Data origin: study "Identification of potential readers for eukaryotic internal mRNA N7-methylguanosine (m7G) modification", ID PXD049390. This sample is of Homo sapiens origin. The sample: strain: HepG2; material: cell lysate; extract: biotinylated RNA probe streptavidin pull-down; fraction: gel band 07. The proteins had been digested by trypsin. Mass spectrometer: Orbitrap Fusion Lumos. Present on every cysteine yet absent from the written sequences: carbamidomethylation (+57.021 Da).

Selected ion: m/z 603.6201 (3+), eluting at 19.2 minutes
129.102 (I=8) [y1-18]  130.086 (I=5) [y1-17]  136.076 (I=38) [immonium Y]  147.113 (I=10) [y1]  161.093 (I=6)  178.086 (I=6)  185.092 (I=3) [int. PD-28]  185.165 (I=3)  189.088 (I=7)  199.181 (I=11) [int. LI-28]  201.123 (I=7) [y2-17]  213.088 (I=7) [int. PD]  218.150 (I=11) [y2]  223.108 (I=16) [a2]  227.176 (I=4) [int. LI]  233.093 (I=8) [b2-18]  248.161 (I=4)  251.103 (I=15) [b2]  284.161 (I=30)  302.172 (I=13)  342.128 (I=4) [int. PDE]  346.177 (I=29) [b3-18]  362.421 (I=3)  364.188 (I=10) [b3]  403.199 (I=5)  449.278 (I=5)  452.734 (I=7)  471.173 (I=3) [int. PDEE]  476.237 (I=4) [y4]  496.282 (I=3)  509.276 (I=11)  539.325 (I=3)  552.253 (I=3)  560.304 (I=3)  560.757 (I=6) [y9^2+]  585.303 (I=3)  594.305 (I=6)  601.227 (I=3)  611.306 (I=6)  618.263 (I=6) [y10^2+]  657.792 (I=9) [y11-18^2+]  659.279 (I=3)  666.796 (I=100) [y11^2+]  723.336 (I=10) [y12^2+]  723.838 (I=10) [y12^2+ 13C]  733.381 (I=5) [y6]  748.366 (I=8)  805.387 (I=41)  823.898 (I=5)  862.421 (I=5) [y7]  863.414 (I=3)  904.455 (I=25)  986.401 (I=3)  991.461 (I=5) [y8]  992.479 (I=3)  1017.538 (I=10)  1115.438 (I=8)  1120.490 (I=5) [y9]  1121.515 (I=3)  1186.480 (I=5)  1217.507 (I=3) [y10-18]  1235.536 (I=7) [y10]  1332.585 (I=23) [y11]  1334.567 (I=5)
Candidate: YSLIPDEEEEKEEAK (prob. 0.99)
Molecular formula: C78H121N17O32 | Calculated mass: 1807.8364 Da | Precursor error: +1.2 ppm | Backbone bonds with an ion: 11 of 14 | Protein match: Zinc finger CCHC domain-containing protein 17 (ZCCHC17, Q9NP64) | Residues: 155-169 | Species: Homo sapiens
Looks chimeric with: STLVGHDTFTK (2+), giving b2 189.088, y2 248.161, b3 302.172, y4 496.282, y5 611.306, y6 748.366, y7 805.387, y8 904.455, y9 1017.538